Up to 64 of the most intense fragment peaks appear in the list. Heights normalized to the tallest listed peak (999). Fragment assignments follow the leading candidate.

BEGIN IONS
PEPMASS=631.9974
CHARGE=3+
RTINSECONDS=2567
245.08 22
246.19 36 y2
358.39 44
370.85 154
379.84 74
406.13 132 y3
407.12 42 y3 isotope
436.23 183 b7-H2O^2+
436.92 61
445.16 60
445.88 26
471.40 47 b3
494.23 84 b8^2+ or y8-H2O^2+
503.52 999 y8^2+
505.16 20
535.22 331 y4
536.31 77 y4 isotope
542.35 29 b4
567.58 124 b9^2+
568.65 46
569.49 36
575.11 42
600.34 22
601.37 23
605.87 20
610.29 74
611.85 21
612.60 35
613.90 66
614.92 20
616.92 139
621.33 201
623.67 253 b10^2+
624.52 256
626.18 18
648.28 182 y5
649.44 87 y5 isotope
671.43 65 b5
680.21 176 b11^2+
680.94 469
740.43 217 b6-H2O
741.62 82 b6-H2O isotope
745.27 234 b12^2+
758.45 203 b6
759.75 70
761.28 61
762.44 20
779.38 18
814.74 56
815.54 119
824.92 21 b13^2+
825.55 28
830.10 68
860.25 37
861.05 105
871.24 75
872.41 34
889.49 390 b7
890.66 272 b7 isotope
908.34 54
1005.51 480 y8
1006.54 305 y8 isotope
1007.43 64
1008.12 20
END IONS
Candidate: (+229.16)-VAAAESMPFLLEC(+57.02)AR
Confidence: very high
Close rivals: none
Monoisotopic mass: 1892.9691 Da | Precursor mass error: +0.7 ppm | Bonds covered: 10 of 14 | From protein: Ran-binding protein 6 (RANBP6, O60518) | Protein positions: 729-743 | Observed mass: 1892.970 Da | Order taken from the database: V1-A3, P8-F9, A14-R15

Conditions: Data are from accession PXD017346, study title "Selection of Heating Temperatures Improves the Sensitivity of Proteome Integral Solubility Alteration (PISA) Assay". The biological source of the sample is Homo sapiens. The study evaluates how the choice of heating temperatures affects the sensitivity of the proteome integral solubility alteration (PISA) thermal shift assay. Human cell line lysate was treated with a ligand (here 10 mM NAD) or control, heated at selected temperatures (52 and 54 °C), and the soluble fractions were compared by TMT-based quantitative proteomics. The sample: material: cell line lysate. Proteins were cut into peptides with trypsin. The instrument was Orbitrap Fusion, and the fragmentation method was CID. Fragments were measured at unit resolution, so match them within 0.5 m/z.